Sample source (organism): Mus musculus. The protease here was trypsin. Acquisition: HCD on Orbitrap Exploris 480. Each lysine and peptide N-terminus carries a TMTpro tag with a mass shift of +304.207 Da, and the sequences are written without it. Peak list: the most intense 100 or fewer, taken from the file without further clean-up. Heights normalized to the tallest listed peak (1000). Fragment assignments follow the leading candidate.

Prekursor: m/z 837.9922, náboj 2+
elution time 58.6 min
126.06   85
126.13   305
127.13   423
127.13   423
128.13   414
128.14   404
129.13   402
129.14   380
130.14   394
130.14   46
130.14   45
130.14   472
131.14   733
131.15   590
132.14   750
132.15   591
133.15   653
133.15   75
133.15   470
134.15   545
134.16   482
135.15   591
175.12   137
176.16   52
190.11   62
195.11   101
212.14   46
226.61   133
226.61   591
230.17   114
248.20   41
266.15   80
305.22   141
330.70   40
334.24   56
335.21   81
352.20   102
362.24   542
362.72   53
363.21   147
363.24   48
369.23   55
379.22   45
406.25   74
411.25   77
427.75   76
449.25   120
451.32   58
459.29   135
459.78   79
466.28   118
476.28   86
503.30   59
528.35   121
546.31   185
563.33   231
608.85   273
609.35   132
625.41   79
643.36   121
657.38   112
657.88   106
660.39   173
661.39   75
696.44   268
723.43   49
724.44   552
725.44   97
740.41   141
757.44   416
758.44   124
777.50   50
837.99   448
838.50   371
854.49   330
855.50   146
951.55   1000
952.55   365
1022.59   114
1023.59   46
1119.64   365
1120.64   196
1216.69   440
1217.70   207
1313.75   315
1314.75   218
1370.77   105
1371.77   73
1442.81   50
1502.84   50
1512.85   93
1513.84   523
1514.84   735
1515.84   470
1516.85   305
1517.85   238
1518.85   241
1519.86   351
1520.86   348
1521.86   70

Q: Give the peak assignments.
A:
* 175.12 = y1
* 369.23 = y3
* 466.28 = y4
* 563.33 = y5
* 660.39 = y6
* 757.44 = y7
* 379.22 = y7^2
* 854.49 = y8
* 427.75 = y8^2
* 951.55 = y9
* 476.28 = y9^2
* 1022.59 = y10
* 1119.64 = y11
* 1216.69 = y12
* 608.85 = y12^2
* 1313.75 = y13
* 657.38 = y13^2
* 362.24 = b1
* 459.29 = b2
* 724.44 = b5
* 352.20 = y3-17
* 449.25 = y4-17
* 546.31 = y5-17
* 643.36 = y6-17
* 740.41 = y7-17
* 334.24 = a1
* 528.35 = a3
* 696.44 = a5
* 837.99 = p^2
* 195.11 = int. PP
* 266.15 = int. PPA
* 363.21 = int. PPPA
* 305.22 = intact tag
* 126.13 = reporter
* 127.13 = reporter
* 127.13 = reporter
* 128.13 = reporter
* 128.14 = reporter
* 129.13 = reporter
* 129.14 = reporter
* 130.14 = reporter
* 130.14 = reporter
* 130.14 = reporter
* 130.14 = reporter
* 131.14 = reporter
* 131.15 = reporter
* 132.14 = reporter
* 132.15 = reporter
* 133.15 = reporter
* 133.15 = reporter
* 133.15 = reporter
* 134.15 = reporter
* 134.16 = reporter
* 135.15 = reporter
* 363.24 = b1 isotope
* 609.35 = y12^2 isotope
* 657.88 = y13^2 isotope
* 661.39 = y6 isotope
* 725.44 = b5 isotope
* 758.44 = y7 isotope
* 838.50 = p^2 isotope
* 855.50 = y8 isotope
* 952.55 = y9 isotope
* 1023.59 = y10 isotope
* 1120.64 = y11 isotope
* 1217.70 = y12 isotope
* 1314.75 = y13 isotope

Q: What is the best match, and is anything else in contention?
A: GPPPAPPPPPPPPR
Confidence: 99%
Other contenders: none in contention